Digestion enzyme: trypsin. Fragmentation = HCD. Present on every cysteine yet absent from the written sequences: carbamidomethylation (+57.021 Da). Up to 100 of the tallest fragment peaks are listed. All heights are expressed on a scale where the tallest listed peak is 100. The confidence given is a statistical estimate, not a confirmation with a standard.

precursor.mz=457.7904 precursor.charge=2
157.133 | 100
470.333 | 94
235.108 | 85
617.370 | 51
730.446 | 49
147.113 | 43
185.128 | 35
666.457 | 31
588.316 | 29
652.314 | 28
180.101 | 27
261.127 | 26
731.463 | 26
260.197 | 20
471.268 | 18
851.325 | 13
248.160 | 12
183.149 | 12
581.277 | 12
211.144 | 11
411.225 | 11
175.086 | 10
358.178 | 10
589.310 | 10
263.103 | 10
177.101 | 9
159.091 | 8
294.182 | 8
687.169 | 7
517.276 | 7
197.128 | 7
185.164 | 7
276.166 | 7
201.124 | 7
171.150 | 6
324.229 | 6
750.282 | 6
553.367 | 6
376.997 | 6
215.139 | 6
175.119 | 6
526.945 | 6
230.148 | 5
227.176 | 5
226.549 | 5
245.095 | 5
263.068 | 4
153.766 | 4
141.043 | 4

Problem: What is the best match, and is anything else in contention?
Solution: ALIM[Oxidation]PILK
Est. probability: 0.99

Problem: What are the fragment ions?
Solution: 147.113 (y1); 260.197 (y2); 470.333 (y4); 617.370 (y5); 730.446 (y6); 185.128 (b2); 553.367 (y5-CH4SO); 666.457 (y6-CH4SO); 157.133 (a2); 183.149 (int. PI-CO); 211.144 (int. PI); 227.176 (int. LI); 245.095 (int. M[Oxidation]P); 261.127 (int. IM[Oxidation]); 324.229 (int. PIL); 358.178 (int. IM[Oxidation]P)

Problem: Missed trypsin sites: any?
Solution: Missed sites: 0.

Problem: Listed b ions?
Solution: b2.

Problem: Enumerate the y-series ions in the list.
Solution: y1, y2, y4, y5 and y6.